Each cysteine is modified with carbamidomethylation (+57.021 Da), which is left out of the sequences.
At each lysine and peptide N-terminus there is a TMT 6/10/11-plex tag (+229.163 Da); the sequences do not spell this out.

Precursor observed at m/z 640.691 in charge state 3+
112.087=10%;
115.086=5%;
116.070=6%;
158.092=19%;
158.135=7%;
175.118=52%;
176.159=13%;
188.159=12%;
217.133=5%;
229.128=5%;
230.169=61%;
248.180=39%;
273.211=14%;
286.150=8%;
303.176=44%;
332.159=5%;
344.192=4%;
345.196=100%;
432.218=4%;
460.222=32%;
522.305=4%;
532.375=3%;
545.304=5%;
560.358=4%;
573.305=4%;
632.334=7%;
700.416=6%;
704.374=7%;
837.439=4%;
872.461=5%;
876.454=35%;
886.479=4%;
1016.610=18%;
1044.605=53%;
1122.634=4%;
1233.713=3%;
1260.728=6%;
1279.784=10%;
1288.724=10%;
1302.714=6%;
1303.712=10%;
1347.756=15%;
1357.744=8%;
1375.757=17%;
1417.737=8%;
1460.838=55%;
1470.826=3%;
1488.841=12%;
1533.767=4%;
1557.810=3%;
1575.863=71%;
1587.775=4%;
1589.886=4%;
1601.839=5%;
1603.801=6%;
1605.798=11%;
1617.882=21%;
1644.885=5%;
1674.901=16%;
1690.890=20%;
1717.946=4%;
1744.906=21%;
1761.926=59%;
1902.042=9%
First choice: N(deam)DLGGKPFSLEGAR (confident, 99%)
PTMs: deamidation on N1; Molecular formula: C79[13C]8H140N20[15N]2O26; Calculated monoisotopic mass: 1919.0518 Da; Bonds covered: 11 of 13; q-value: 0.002; Measured neutral mass: 1919.051 Da; Residues the ladder does not order: P7-F8
What each peak is:
112.087=10% imm. R-NH3;
115.086=5% unknown;
116.070=6% unknown;
158.092=19% y1-NH3;
158.135=7% unknown;
175.118=52% y1;
176.159=13% unknown;
188.159=12% unknown;
217.133=5% unknown;
229.128=5% y2-NH3;
230.169=61% cleaved tag;
248.180=39% unknown;
273.211=14% unknown;
286.150=8% y3-NH3;
303.176=44% y3;
332.159=5% internal PFS;
344.192=4% unknown;
345.196=100% b1;
432.218=4% y4;
460.222=32% b2;
522.305=4% unknown;
532.375=3% unknown;
545.304=5% y5;
560.358=4% unknown;
573.305=4% b3;
632.334=7% y6;
700.416=6% unknown;
704.374=7% unknown;
837.439=4% unknown;
872.461=5% unknown;
876.454=35% y8;
886.479=4% unknown;
1016.610=18% a6;
1044.605=53% b6;
1122.634=4% unknown;
1233.713=3% y9;
1260.728=6% a8;
1279.784=10% unknown;
1288.724=10% b8;
1302.714=6% unknown;
1303.712=10% unknown;
1347.756=15% y11;
1357.744=8% b9-H2O;
1375.757=17% b9;
1417.737=8% unknown;
1460.838=55% y12;
1470.826=3% b10-H2O;
1488.841=12% b10;
1533.767=4% unknown;
1557.810=3% unknown;
1575.863=71% y13;
1587.775=4% unknown;
1589.886=4% a11;
1601.839=5% unknown;
1603.801=6% unknown;
1605.798=11% unknown;
1617.882=21% b11;
1644.885=5% unknown;
1674.901=16% b12;
1690.890=20% unknown;
1717.946=4% unknown;
1744.906=21% unknown;
1761.926=59% unknown;
1902.042=9% unknown

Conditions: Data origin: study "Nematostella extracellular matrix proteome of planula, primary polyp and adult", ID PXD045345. Species: Nematostella vectensis. Sample conditions: material: decellularized mesoglea (extracellular matrix). Peptides were produced with trypsin as the protease. Instrument: Q Exactive.